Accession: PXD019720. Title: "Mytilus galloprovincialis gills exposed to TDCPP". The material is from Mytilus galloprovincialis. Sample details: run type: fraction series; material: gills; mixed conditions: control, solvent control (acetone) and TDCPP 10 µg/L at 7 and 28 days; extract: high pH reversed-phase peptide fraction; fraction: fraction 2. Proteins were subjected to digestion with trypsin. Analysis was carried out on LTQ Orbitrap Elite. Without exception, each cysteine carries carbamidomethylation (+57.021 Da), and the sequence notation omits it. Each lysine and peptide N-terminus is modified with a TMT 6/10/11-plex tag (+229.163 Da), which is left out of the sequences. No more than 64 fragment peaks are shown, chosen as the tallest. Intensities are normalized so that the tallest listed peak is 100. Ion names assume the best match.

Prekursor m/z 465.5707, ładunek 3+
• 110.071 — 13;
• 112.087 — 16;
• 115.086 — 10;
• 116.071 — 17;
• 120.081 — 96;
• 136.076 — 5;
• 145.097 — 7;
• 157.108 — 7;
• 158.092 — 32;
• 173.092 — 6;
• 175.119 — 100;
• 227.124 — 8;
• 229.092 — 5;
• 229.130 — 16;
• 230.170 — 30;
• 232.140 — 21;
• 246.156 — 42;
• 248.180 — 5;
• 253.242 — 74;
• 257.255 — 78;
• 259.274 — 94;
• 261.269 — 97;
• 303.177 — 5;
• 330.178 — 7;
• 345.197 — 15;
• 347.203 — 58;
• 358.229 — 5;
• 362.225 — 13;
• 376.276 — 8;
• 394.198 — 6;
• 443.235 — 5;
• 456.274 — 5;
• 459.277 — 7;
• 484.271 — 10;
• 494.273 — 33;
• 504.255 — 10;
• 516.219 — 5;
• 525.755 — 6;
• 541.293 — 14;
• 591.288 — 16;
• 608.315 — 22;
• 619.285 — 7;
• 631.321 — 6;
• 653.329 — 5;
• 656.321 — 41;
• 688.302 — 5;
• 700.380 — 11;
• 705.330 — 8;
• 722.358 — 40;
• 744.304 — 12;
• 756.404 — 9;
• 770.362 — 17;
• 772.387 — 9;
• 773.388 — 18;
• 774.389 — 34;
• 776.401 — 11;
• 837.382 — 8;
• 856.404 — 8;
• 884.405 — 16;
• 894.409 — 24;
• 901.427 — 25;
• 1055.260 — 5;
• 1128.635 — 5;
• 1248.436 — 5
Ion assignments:
175.119 y1
246.156 y2
347.203 y3
494.273 y4
608.315 y5
722.358 y6
837.382 y7
894.409 y8
525.755 y9++
345.197 b1
394.198 b5++
901.427 b6
157.108 y1-H2O
158.092 y1-NH3
229.130 y2-NH3
330.178 y3-NH3
591.288 y5-NH3
705.330 y6-NH3
484.271 b2-NH3
541.293 b3-NH3
656.321 b4-NH3
770.362 b5-NH3
884.405 b6-NH3
145.097 internal TA-CO
173.092 internal TA
229.092 internal NN
112.087 R-NH3 immonium
120.081 F immonium
230.170 whole tag
Shortlist:
  DRGDNNFTAR, confident
Mods: only the fixed ones
Calculated monoisotopic mass: 1393.6901 Da
Bonds covered: 9 of 9